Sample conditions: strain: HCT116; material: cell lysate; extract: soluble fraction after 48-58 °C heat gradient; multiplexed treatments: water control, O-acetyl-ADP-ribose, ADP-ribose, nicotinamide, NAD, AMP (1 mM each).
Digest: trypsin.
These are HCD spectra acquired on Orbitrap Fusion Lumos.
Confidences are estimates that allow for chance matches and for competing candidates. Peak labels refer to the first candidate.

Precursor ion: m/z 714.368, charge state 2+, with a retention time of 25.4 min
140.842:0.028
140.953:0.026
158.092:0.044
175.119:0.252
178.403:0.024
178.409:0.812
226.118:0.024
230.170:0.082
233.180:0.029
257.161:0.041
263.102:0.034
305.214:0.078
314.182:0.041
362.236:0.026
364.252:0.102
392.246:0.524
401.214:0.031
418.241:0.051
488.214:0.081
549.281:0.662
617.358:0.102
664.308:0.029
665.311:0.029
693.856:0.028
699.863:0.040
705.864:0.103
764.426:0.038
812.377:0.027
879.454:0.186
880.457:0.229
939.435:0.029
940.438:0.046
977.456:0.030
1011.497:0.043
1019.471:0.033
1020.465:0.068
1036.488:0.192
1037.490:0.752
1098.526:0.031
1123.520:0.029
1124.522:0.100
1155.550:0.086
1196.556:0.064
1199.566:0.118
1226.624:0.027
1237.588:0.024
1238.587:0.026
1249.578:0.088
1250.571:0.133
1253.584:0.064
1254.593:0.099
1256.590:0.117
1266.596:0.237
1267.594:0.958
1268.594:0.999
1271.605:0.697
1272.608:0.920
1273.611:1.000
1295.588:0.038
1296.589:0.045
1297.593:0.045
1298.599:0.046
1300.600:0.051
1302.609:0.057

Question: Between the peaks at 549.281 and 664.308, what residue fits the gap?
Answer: Peak-to-peak difference 115.027; matches aspartate (D), residue mass 115.027.

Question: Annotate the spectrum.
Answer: 175.119 (y1 +R), 418.241 (y4 +SGV), 549.281 (y5 +M), 664.308 (y6 +D), 939.435 (y9 +GAF), 1036.488 (y10 +P), 392.246 (b1 +(tmtpro)-S), 617.358 (b4 +PGA), 764.426 (b5 +F), 879.454 (b6 +D), 158.092 (y1-17), 257.161 (y2-17), 314.182 (y3-17), 401.214 (y4-17), 364.252 (a1), 226.118 (internal PGA), 488.214 (internal PGAFD), 305.214 (whole tag)

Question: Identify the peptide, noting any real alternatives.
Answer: (tmtpro)-SPGAFDMSGVR
Est. probability: 99%
Other candidates: none found

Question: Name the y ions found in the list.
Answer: y1, y4, y5, y6, y9 and y10.